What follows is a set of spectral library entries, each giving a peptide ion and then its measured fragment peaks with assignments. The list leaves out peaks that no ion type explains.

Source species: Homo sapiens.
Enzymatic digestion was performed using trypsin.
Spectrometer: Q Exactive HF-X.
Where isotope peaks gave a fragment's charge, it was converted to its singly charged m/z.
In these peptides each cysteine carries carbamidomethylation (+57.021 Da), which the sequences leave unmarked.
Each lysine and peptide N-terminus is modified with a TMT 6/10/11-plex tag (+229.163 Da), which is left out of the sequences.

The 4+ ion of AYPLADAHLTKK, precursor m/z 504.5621
110.072 / 0.72 <imm(H)>
136.076 / 0.22 <imm(Y)>
230.171 / 1.00 <intact tag>
301.208 / 0.07 <b1>
376.277 / 0.27 <y1>
436.274 / 0.04 <a2>
464.272 / 0.27 <b2>
542.867 / 0.07 <y5^2+>
671.418 / 0.07 <y8^2+>
834.582 / 0.16 <y3>
860.475 / 0.06 <b6>
947.667 / 0.19 <y4>
1155.761 / 0.17 <y6>
Confidence: 0.99

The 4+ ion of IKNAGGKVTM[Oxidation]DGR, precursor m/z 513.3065
112.087 / 0.09 <imm(R-NH3)>
157.109 / 0.03 <y1-H2O>
158.093 / 0.15 <y1-NH3>
175.119 / 0.32 <y1>
215.115 / 0.06 <y2-NH3>
230.171 / 0.78 <intact tag>
232.141 / 1.00 <y2>
315.260 / 0.07 <a1>
343.255 / 0.07 <b1>
672.519 / 0.04 <a2>
700.514 / 0.05 <b2>
786.562 / 0.05 <a3>
814.557 / 0.08 <b3>
1101.625 / 0.06 <y9-CH4SO>
1286.706 / 0.04 <y11-CH4SO>
1328.901 / 0.23 <a7>
1356.896 / 0.11 <b7>
1529.019 / 0.14 <a9>
1557.015 / 0.10 <b9>
1640.050 / 0.03 <b10-CH4SO>
1755.078 / 0.67 <b11-CH4SO>
Confidence: 0.99